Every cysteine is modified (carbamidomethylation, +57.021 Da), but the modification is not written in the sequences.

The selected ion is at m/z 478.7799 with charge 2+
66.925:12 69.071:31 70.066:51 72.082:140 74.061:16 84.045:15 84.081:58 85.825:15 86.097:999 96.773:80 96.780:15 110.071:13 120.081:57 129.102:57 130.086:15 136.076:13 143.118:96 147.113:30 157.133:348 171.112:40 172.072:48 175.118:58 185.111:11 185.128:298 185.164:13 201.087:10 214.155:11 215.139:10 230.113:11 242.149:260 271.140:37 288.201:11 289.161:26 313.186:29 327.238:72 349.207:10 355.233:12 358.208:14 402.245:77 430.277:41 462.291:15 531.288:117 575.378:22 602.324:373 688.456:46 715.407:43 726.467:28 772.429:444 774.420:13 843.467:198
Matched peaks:
* 175.118 = y1
* 289.161 = y2
* 402.245 = y3
* 531.288 = y4
* 602.324 = y5
* 715.407 = y6
* 358.208 = y6^2
* 772.429 = y7
* 843.467 = y8
* 185.128 = b2
* 242.149 = b3
* 355.233 = b4
* 157.133 = a2
* 214.155 = a3
* 327.238 = a4
* 143.118 = internal GL-CO
* 171.112 = internal GL
* 201.087 = internal AE
* 313.186 = internal AGLA
* 84.045 = imm. E-H2O
* 86.097 = imm. L/I
Candidate sequences:
#1 IAGLAEINR (high)
Mods: none
Matched intensity: 79%
Backbone bonds with an ion: 8 of 8
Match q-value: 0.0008
Measured neutral mass: 955.545 Da
Order not fixed by the main ion series: none

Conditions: Sample conditions: organism: Synechococcus; treatment: cyanophage infection. Proteins were subjected to digestion with trypsin. Instrument used: Q Exactive. Fragmentation used: HCD.